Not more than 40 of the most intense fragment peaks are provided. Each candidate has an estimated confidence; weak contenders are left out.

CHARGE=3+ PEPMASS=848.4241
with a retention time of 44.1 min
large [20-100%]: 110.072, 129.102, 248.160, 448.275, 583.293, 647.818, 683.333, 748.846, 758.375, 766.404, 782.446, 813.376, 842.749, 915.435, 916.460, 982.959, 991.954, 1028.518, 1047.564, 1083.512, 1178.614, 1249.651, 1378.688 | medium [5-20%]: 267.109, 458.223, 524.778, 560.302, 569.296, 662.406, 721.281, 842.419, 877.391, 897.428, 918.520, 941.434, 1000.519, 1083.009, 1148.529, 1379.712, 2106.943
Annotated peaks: {"248.160": "y2 +TK", "448.275": "y4 +SI", "662.406": "y6 +TI", "918.520": "y8 +QQ", "1047.564": "y9 +E", "1178.614": "y10 +M", "1249.651": "y11 +A", "1378.688": "y12 +E", "758.375": "y13^2+ +H", "766.404": "y20^3+", "915.435": "b8", "458.223": "b8^2+", "1028.518": "b9 +I", "583.293": "b10^2+ +H", "647.818": "b11^2+ +E", "683.333": "b12^2+ +A", "748.846": "b13^2+ +M", "813.376": "b14^2+ +E", "877.391": "b15^2+ +Q", "941.434": "b16^2+ +Q", "991.954": "b17^2+ +T", "129.102": "y1-H2O", "897.428": "b8-H2O", "982.959": "b17-H2O^2+", "1083.009": "b19-H2O^2+", "1083.512": "b19-NH3^2+", "1000.519": "a9", "842.419": "parent-H2O^3+", "842.749": "parent-NH3^3+", "267.109": "int HE", "110.072": "imm(H)"}
Best hit: MDVRDQVAIHEAMEQQTISITK, confident, 99%
Calculated mass: 2542.2520 Da
Error: -0.6 ppm
Intensity explained: 89%
Bonds covered: 13 of 21
Species: Homo sapiens
Precursor neutral mass: 2542.250 Da
Residues whose order the peaks leave open: M1-D2, V3-A8, S19-I20, T21-K22

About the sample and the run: Organism: Homo sapiens. Proteins were proteolysed with trypsin. For these spectra the fragmentation method was HCD.